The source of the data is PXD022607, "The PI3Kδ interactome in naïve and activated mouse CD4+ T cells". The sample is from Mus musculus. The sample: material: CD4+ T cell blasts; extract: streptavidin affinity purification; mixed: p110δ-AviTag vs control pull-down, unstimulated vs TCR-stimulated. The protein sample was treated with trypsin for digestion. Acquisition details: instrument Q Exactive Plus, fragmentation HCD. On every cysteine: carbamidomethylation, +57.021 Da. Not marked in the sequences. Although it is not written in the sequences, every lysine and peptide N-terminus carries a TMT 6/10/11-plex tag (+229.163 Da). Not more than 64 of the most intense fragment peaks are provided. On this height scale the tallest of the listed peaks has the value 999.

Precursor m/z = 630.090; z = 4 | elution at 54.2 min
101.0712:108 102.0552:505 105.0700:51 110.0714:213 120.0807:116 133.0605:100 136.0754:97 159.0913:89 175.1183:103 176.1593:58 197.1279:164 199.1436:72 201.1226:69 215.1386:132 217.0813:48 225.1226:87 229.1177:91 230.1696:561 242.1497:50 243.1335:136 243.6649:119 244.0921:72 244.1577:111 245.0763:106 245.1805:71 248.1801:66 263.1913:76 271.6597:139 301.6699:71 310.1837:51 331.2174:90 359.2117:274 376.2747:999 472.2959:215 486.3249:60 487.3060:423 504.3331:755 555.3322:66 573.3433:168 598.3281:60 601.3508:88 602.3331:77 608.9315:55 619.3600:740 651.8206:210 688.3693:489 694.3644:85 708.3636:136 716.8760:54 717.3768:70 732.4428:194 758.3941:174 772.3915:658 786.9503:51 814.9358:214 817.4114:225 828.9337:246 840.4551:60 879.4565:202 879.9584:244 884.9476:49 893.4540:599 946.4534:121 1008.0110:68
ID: ELTDEEAERLQLEIDQK
Estimated confidence: 0.99
Not ruled out: none
Elemental formula: C102[13C]8H183N25[15N]2O39
Theoretical neutral mass: 2516.3376 Da
Protein match: Nuclear migration protein nudC (Nudc, O35685)
Measured neutral mass: 2516.331 Da
Fragment matches: 101.07 -> immonium Q, 102.06 -> immonium E, 197.13 -> internal LT-H2O, 201.12 -> internal ID-CO, 215.14 -> internal LT, 217.08 -> internal TD, 225.12 -> internal LE-H2O, 229.12 -> internal ID, 230.17 -> tag ion, 242.15 -> internal LQ, 243.13 -> internal LE, 244.09 -> internal DQ, 244.16 -> y2-NH3++, 245.08 -> internal DE, 301.67 -> y3-NH3++, 310.18 -> y3++, 331.22 -> a1+, 359.21 -> b1+, 376.27 -> y1+, 472.30 -> b2+, 486.32 -> y2-H2O+, 487.31 -> y2-NH3+, 504.33 -> y2+, 555.33 -> b3-H2O+, 573.34 -> b3+, 601.35 -> y3-H2O+, 602.33 -> y3-NH3+, 619.36 -> y3+, 651.82 -> b9++, 688.37 -> b4+, 708.36 -> b10++, 732.44 -> y4+, 772.39 -> b11++, 817.41 -> b5+, 828.93 -> b12++, 884.95 -> b13-NH3++, 893.45 -> b13++, 946.45 -> b6+